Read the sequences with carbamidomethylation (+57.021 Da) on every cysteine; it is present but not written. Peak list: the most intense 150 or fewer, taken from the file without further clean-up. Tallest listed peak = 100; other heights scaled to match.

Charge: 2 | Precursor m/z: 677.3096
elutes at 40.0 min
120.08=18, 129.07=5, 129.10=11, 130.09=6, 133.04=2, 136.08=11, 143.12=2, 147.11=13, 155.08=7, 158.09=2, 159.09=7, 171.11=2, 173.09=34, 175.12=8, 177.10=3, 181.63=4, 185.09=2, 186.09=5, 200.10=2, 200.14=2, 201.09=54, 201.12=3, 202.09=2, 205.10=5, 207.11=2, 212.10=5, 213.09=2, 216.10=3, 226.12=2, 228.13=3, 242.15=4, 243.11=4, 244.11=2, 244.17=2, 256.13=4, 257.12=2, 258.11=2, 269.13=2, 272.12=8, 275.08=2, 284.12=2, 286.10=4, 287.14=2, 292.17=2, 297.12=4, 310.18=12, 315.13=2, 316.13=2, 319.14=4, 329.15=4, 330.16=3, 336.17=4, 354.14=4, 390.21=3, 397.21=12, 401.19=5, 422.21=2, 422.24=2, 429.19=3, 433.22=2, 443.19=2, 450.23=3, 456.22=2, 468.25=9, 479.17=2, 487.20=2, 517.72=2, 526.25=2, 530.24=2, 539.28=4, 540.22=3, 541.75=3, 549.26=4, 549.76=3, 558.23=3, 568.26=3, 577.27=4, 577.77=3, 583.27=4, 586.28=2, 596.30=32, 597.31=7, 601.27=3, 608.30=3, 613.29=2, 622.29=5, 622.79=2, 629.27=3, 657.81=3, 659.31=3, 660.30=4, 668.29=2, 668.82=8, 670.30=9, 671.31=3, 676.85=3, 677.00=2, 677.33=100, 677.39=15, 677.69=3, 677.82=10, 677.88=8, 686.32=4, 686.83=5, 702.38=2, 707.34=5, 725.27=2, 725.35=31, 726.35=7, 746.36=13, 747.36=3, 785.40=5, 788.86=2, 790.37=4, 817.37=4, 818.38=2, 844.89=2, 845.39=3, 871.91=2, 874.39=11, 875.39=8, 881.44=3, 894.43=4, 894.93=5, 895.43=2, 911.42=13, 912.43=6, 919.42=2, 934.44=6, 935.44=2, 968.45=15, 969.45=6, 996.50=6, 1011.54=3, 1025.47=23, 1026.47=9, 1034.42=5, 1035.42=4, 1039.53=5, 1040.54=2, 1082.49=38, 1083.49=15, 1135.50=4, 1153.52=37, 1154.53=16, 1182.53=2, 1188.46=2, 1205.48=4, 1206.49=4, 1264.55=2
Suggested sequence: AEAGGGWEGAASYK
Posterior probability: 0.99
Intensity explained: 51%
Bonds covered: 12 of 13
From protein: WW domain-binding protein 2 (Wbp2, G3HTV2)
Precursor neutral mass: 1352.605 Da
Residues the ladder does not order: A1-E2
Fragment assignments:
| m/z | ion |
|---|---|
| 129.07 | int AG |
| 129.10 | y1-H2O |
| 130.09 | y1-NH3 |
| 136.08 | imm Y |
| 147.11 | y1 |
| 159.09 | imm W |
| 173.09 | a2 |
| 186.09 | int AGG |
| 200.10 | int GAA |
| 201.09 | b2 |
| 202.09 | b2 iso1 |
| 243.11 | int AGGG |
| 244.11 | int GW |
| 258.11 | int EAG |
| 272.12 | b3 |
| 287.14 | int GAAS |
| 292.17 | y2-H2O |
| 310.18 | y2 |
| 315.13 | int EAGG |
| 316.13 | int WE |
| 329.15 | b4 |
| 397.21 | y3 |
| 443.19 | b6 |
| 450.23 | y4-H2O |
| 456.22 | y8^2+ |
| 468.25 | y4 |
| 539.28 | y5 |
| 541.75 | y11^2+ |
| 568.26 | y12-H2O^2+ |
| 577.27 | y12^2+ |
| 577.77 | y12^2+ iso1 |
| 596.30 | y6 |
| 597.31 | y6 iso1 |
| 601.27 | a7 |
| 629.27 | b7 |
| 707.34 | y7-H2O |
| 725.35 | y7 |
| 726.35 | y7 iso1 |
| 911.42 | y8 |
| 912.43 | y8 iso1 |
| 968.45 | y9 |
| 969.45 | y9 iso1 |
| 1025.47 | y10 |
| 1026.47 | y10 iso1 |
| 1082.49 | y11 |
| 1083.49 | y11 iso1 |
| 1153.52 | y12 |
| 1154.53 | y12 iso1 |
| 1264.55 | y13-H2O |

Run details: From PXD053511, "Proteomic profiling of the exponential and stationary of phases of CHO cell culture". In terms of species, the sample is from Cricetulus griseus. Experimental condition: strain: CHO-K1GS (non-antibody producing); material: cell pellet; medium: CD FortiCHO with 4 mM L-glutamine; treatment: cycloheximide before harvest; dose: 100 µg/ml for 5 min; time: 96 h (exponential phase). Digested with trypsin. Which instrument and fragmentation? Orbitrap Eclipse and HCD.